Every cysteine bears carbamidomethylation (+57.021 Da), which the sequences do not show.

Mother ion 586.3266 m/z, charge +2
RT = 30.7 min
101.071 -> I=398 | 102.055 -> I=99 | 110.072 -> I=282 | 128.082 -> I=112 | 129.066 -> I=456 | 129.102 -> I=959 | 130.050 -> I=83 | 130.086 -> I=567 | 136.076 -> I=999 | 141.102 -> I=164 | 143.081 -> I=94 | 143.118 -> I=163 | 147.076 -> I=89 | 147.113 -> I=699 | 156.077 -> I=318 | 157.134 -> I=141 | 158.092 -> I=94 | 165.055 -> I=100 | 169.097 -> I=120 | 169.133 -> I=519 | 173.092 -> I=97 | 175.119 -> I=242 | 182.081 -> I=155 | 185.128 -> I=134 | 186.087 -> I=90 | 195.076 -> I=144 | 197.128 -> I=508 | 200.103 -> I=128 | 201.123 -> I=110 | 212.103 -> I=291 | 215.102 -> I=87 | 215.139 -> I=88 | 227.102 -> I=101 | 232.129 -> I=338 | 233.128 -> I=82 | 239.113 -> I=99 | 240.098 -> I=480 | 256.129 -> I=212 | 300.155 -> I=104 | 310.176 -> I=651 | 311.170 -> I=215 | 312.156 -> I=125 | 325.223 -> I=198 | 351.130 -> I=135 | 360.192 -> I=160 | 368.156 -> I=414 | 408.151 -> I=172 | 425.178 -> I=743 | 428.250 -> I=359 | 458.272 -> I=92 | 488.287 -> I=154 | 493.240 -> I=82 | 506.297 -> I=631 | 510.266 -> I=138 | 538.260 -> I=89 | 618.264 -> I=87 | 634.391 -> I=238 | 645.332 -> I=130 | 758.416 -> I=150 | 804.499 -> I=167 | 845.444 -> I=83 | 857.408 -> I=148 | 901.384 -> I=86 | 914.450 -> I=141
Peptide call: [Gln->pyro-Glu]-QQQGIKPVYK - confident, 99%
Calculated monoisotopic mass: 1170.6397 Da
Share of listed intensity explained: 62%
Cleavages seen: 7 of 9
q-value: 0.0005
Order taken from the database: Q1-Q2, P7-V8
Fragment annotation:
- imm(Y), 136.076
- y1-H2O, 129.102
- b4, 425.178
- y1, 147.113
- y2, 310.176
- y4, 506.297
- y1-NH3, 130.086
- int(PV-CO), 169.133
- int(PV), 197.128
- b2, 240.098
- b3, 368.156
- imm(Q), 101.071
- a2, 212.103
- y5, 634.391
- int(KPV), 325.223
- b4-NH3, 408.151
- y7, 804.499
- int(PVY), 360.192
- y4-H2O, 488.287
- a5, 510.266
- b3-NH3, 351.130
- int(QG-CO), 158.092
- y8-NH3++, 458.272
- int(QG), 186.087
- b5, 538.260
- b8-NH3, 845.444

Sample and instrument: Sample from Synechococcus elongatus PCC 7942 = FACHB-805. The sample: strain: PCC 7942; material: isolated thylakoid membranes; genotype: wild type; medium: BG11; treatment: growth light (40 µmol photons m-2 s-1); time: 14 days. Protease used: trypsin. Spectra from Q Exactive.